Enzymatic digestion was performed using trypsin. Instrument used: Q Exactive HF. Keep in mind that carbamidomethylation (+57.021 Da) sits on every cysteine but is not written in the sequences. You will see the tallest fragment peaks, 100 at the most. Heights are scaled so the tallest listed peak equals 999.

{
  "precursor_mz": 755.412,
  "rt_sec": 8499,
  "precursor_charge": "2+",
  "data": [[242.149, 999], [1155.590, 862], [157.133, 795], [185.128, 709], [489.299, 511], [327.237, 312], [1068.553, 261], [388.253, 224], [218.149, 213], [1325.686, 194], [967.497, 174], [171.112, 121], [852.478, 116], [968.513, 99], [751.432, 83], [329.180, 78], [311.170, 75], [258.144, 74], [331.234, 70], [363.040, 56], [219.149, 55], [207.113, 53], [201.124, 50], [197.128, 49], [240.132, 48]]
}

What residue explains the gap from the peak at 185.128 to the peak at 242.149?
The difference is 57.021, which corresponds to glycine (G), residue mass 57.021.

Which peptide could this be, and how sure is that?
ALGISTDTYVTGLAK (99%)

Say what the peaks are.
157.133 a2, 171.112 int. LG, 185.128 b2, 201.124 y2-NH3, 218.149 y2, 240.132 int. GIS-H2O, 242.149 b3, 258.144 int. GIS, 331.234 y3, 388.253 y4, 489.299 y5, 751.432 y7, 852.478 y8, 967.497 y9, 1068.553 y10, 1155.590 y11, 1325.686 y13

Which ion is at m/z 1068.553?
What appears at m/z 1068.553 is y10, namely the last 10 residues (TDTYVTGLAK), charge 1+.